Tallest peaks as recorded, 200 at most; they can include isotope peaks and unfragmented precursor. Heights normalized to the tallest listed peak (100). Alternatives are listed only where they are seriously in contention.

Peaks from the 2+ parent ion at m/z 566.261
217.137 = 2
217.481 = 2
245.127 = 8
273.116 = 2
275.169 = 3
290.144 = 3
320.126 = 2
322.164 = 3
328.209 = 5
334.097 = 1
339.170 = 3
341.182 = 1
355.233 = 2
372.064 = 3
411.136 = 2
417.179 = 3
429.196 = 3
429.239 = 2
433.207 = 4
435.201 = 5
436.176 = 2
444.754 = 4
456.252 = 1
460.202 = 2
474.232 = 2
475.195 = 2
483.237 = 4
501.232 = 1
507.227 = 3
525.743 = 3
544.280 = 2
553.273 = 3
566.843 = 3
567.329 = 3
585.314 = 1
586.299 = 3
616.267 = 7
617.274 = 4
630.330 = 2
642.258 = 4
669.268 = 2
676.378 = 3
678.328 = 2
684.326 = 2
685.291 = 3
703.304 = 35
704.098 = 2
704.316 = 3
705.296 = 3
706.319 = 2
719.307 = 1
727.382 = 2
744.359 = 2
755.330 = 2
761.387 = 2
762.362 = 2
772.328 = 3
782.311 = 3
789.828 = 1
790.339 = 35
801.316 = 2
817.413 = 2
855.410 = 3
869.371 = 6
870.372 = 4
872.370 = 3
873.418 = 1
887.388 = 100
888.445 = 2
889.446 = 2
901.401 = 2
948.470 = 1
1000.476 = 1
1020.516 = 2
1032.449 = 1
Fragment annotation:
217.137	a2
245.127	b2
273.116	y2-NH3
290.144	y2
435.201	y3-H2O
436.176	y3-NH3
616.267	y4
617.274	y4 iso1
685.291	y5-H2O
703.304	y5
772.328	y6-H2O
790.339	y6
869.371	y7-H2O
870.372	y7-H2O iso1
887.388	y7
1000.476	y8
Ranking:
  MLPSSYYDR [99%]
PTMs: none; Chemical formula: C50H74N12O16S; Monoisotopic mass: 1130.5066 Da; Explained intensity: 62%; Backbone bonds with an ion: 6 of 8; From protein: NADPH-dependent FMN reductase ArsH (CCNA_01574, A0A0H3C6Z4); Species: Caulobacter vibrioides; Observed mass: 1130.507 Da

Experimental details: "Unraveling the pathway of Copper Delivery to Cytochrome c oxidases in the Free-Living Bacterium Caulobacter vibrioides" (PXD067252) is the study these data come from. The sample originates from Caulobacter vibrioides NA1000. Experimental condition: strain: NA1000; material: whole cells. Digestion of the proteins employed trypsin. Acquisition was done on timsTOF Pro.